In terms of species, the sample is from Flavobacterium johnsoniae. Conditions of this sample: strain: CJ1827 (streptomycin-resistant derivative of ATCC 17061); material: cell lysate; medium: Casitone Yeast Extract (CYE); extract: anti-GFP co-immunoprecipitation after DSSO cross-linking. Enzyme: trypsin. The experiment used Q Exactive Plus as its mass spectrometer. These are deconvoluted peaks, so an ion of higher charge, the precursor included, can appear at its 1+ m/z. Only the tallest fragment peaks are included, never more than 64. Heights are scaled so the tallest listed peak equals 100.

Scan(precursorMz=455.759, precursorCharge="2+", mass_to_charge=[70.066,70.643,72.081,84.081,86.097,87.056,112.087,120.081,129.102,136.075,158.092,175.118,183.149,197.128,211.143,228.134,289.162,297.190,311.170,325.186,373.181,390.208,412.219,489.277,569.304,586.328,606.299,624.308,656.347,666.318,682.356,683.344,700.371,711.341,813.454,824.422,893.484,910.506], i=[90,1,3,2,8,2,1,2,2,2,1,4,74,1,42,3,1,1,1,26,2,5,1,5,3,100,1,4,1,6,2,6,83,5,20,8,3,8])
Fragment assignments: 175.118 y1 | 289.162 y2 | 390.208 y3 | 489.277 y4 | 586.328 y5 | 700.371 y6 | 813.454 y7 | 211.143 b2 | 325.186 b3 | 158.092 y1-NH3 | 373.181 y3-NH3 | 569.304 y5-NH3 | 682.356 y6-H2O | 683.344 y6-NH3 | 183.149 a2 | 297.190 a3 | 910.506 precursor | 197.128 internal PV | 228.134 internal LN | 311.170 internal NPV | 412.219 internal NPVT | 70.066 P immonium | 72.081 V immonium | 86.097 L/I immonium | 87.056 N immonium | 112.087 R-NH3 immonium
Match: PLNPVTNR
P(correct): 0.99
PTMs: none
Formula: C39H67N13O12
Calculated monoisotopic mass: 909.5032 Da
Bonds covered: 7 of 7
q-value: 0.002
Organism: Flavobacterium johnsoniae
Specificity: one end was not made by the enzyme